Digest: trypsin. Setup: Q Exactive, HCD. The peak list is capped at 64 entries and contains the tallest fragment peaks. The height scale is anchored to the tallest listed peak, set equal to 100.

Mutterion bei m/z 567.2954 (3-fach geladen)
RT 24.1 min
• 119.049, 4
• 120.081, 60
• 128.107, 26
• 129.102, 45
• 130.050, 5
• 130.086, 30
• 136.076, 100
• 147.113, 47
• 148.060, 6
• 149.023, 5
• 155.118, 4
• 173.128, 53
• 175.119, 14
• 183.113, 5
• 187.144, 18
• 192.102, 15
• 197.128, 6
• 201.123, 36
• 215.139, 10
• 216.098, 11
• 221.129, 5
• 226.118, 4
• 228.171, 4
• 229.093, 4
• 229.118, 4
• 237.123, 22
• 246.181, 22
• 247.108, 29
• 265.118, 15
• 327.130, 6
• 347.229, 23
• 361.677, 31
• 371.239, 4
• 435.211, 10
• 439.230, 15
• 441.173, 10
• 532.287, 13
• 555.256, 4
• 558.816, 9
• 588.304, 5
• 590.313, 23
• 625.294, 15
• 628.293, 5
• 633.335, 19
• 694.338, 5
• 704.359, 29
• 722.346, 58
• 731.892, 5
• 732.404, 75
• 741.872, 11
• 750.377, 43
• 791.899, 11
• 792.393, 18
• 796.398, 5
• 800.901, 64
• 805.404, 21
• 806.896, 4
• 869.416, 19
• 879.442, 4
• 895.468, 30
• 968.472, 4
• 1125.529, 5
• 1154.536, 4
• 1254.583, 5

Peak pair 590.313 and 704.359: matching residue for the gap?
Delta = 114.046; match: asparagine (N) (residue mass 114.043).

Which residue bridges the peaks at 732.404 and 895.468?
The spacing comes out at 163.064. That corresponds to tyrosine (Y), residue mass 163.063.

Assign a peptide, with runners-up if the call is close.
VTIRFDYTNNETVK (confident, 99%)

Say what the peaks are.
147.113 (y1), 246.181 (y2), 347.229 (y3), 590.313 (y5), 704.359 (y6), 805.404 (y7), 968.472 (y8), 750.377 (y12^2+), 800.901 (y13^2+), 201.123 (b2), 732.404 (b6), 895.468 (b7), 129.102 (y1-18), 130.086 (y1-17), 228.171 (y2-18), 791.899 (y13-18^2+), 792.393 (y13-17^2+), 183.113 (b2-18), 439.230 (b7-18^2+), 173.128 (a2), 187.144 (int(TI-28)), 197.128 (int(TI-18)), 215.139 (int(TI)), 216.098 (int(TN)), 229.093 (int(NN)), 237.123 (int(YT-28)), 247.108 (int(YT-18)), 265.118 (int(YT)), 371.239 (int(TIR)), 532.287 (int(IRFD)), 120.081 (imm F), 136.076 (imm Y)